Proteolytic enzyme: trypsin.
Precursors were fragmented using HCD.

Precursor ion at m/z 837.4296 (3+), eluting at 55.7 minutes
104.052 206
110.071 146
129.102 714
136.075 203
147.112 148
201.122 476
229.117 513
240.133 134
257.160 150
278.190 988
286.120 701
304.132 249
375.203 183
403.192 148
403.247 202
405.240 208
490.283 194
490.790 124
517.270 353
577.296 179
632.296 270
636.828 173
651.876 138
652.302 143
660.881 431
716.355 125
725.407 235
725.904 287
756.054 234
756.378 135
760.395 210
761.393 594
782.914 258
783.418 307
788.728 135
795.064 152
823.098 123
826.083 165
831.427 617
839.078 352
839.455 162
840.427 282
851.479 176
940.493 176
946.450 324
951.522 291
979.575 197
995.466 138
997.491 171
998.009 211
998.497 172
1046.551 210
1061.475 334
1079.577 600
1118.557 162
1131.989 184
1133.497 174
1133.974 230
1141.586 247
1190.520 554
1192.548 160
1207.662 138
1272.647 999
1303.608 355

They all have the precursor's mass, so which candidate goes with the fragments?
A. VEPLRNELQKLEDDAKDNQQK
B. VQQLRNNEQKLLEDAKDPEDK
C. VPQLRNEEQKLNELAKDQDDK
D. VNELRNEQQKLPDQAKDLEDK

Candidate A, VEPLRNELQKLEDDAKDNQQK. The matched b and y ions number 21 for A, 3 for B, 2 for C and 3 for D.

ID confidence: near certain, 99%
Peaks accounted for: [(129.10, "y1-H2O"), (147.11, "y1"), (201.12, "a2"), (229.12, "b2"), (257.16, "y2-H2O"), (517.27, "y4"), (632.30, "y5"), (651.88, "b11-H2O++"), (652.30, "y11++"), (660.88, "b11++"), (716.36, "y12++"), (725.41, "b12++"), (725.90, "b12++ isotope"), (760.40, "y6"), (761.39, "y19+++"), (782.91, "b13++"), (783.42, "b13++ isotope"), (831.43, "y7"), (840.43, "b14++"), (946.45, "y8"), (951.52, "b8"), (1061.48, "y9"), (1079.58, "b9"), (1118.56, "b19++"), (1141.59, "y19++"), (1190.52, "y10"), (1207.66, "b10"), (1303.61, "y11")]